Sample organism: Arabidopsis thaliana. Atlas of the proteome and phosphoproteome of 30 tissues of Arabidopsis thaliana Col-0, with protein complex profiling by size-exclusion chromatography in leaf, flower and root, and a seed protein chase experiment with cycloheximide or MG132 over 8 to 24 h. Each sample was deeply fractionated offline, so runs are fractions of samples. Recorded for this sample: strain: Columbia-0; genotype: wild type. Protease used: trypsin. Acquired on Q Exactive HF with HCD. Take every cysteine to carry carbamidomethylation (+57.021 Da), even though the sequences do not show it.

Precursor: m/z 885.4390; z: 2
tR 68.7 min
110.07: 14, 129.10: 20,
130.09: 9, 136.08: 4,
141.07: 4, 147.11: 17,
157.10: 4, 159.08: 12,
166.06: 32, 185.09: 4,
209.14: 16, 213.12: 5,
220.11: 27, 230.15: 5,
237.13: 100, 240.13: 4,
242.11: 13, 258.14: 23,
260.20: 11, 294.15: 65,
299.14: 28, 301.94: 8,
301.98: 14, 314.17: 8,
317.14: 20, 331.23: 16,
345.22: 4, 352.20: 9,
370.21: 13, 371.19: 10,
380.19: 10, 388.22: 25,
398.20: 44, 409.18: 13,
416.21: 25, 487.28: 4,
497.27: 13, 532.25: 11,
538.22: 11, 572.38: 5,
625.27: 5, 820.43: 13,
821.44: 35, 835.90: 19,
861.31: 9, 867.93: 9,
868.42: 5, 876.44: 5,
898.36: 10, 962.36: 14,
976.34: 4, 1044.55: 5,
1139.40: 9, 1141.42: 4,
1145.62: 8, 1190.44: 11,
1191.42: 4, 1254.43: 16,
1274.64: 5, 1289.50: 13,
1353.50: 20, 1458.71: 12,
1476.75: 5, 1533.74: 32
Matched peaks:
m/z 147.11: y1
m/z 260.20: y2
m/z 331.23: y3
m/z 572.38: y5
m/z 1044.55: y9
m/z 1145.62: y10
m/z 1274.64: y11
m/z 1476.75: y12
m/z 1533.74: y13
m/z 835.90: y14^2+
m/z 237.13: b2
m/z 294.15: b3
m/z 625.27: b5
m/z 129.10: y1-H2O
m/z 130.09: y1-NH3
m/z 1458.71: y12-H2O
m/z 209.14: a2
m/z 876.44: precursor-H2O^2+
m/z 371.19: internal EQI
m/z 110.07: H immonium
Potential peptides:
  VHGW(+15.99)ETEDVEQIAIK	90%
Theoretical neutral mass: 1768.8632 Da | Bonds covered: 10 of 14 | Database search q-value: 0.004 | Stretches of unproven order: E7-E10, Q11-I12